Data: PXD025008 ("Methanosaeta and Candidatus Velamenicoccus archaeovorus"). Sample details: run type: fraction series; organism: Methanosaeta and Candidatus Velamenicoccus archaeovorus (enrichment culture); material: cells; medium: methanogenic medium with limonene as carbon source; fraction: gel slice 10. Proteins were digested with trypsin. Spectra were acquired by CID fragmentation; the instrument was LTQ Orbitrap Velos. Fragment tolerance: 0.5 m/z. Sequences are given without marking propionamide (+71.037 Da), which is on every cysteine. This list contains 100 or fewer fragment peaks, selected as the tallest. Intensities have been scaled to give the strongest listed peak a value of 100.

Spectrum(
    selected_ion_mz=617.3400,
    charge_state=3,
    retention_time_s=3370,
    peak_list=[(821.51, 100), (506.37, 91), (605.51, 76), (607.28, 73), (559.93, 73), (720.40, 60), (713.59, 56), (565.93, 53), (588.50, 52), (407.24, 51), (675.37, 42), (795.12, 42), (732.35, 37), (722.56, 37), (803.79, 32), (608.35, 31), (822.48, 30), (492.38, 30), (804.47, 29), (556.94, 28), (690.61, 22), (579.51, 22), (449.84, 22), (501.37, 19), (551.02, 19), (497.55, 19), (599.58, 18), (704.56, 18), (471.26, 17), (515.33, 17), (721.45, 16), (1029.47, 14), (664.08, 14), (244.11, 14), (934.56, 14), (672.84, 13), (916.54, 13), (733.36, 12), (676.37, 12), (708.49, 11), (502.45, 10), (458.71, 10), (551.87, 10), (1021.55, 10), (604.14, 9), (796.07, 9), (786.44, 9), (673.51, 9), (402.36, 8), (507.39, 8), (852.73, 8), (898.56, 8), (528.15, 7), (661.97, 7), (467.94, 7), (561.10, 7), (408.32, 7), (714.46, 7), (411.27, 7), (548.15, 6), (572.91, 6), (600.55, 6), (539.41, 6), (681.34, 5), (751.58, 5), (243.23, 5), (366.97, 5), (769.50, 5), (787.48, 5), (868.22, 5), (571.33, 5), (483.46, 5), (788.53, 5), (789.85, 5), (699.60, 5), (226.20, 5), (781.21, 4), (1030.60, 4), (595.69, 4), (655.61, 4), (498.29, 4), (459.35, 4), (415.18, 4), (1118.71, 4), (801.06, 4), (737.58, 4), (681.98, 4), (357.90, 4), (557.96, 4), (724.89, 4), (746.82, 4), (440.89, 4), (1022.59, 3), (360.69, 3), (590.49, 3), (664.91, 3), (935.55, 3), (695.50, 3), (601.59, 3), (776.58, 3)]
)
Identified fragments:
m/z 821.51: y(7)
m/z 506.37: y(4)
m/z 607.28: y(5)
m/z 559.93: y(10)^2
m/z 720.40: y(6)
m/z 713.59: b(14)-H2O^2
m/z 565.93: b(11)^2
m/z 588.50: y(11)^2
m/z 407.24: y(3)
m/z 675.37: b(6)
m/z 795.12: b(15)-H2O^2
m/z 732.35: b(7)
m/z 722.56: b(14)^2
m/z 803.79: b(15)^2
m/z 608.35: y(5) 13C
m/z 822.48: y(7) 13C
m/z 556.94: b(11)-H2O^2
m/z 690.61: y(13)^2
m/z 579.51: y(11)-H2O^2 or y(16)^3
m/z 449.84: b(9)-H2O^2
m/z 551.02: y(10)-H2O^2
m/z 471.26: b(4)
m/z 515.33: b(10)^2
m/z 721.45: y(6) 13C
m/z 1029.47: b(10)
m/z 664.08: b(13)-H2O^2
m/z 244.11: y(2)
m/z 934.56: y(8)
m/z 672.84: b(13)^2
m/z 916.54: b(9) or y(8)-H2O
m/z 733.36: b(7) 13C
m/z 676.37: b(6) 13C
m/z 458.71: b(9)^2
m/z 1021.55: y(9)
m/z 507.39: y(4) 13C
m/z 661.97: y(12)^2
m/z 467.94: y(8)^2
m/z 408.32: y(3) 13C
m/z 411.27: y(7)^2
m/z 243.23: b(2)
m/z 1030.60: b(10) 13C
m/z 415.18: b(8)^2
m/z 1118.71: y(10)
m/z 1022.59: y(9) 13C
m/z 935.55: y(8) 13C
Peptide call: NKDLGFGPSITLTVYPK, 0.99
PTMs: none | Chemical formula: C86H136N20O25 | Calculated mass: 1848.9985 Da | Matched intensity: 72% | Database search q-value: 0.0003 | Observed mass: 1848.998 Da | Residues whose order the peaks leave open: N1-K2, D3-L4, P16-K17